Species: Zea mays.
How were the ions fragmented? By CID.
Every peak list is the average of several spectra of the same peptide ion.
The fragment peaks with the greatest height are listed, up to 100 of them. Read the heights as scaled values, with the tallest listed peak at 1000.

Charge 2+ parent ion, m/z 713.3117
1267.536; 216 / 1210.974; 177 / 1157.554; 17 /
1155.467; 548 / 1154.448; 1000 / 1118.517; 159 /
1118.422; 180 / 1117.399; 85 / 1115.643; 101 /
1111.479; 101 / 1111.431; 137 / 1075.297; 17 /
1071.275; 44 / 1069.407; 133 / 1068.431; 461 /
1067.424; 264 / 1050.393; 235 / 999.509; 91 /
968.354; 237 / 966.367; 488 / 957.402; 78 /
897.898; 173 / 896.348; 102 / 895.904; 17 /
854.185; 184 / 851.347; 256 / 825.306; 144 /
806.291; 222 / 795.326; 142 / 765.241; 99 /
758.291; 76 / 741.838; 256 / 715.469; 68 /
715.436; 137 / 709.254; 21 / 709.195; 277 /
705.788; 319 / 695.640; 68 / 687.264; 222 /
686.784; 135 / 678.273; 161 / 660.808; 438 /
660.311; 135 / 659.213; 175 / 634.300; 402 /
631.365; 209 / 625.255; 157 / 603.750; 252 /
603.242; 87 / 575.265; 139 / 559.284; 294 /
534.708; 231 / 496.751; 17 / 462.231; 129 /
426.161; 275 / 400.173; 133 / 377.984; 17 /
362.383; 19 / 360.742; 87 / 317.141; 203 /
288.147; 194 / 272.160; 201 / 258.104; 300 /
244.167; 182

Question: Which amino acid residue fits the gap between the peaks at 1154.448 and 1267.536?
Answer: The peaks are 113.088 apart, matching leucine or isoleucine (L/I) with residue mass 113.084.

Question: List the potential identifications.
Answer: ASISTDGC[Carbamidomethyl]SSSEPK (0.99)

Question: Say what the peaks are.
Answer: y2 +PK (244.17); y6 (634.30); y8 +GC[Carbamidomethyl] (851.35); y10 +TD (1067.42); y11 +S (1154.45); y12 +I (1267.54); b3 +ASI (272.16); b6 +STD (575.27); b10 (966.37); y10-NH3 (1050.39); y12-H2O++ (625.26); y11 13C (1155.47)

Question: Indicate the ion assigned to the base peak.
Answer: You are looking at y11 at m/z 1154.448, which corresponds to the last 11 residues (STDGCSSSEPK), charge 1+.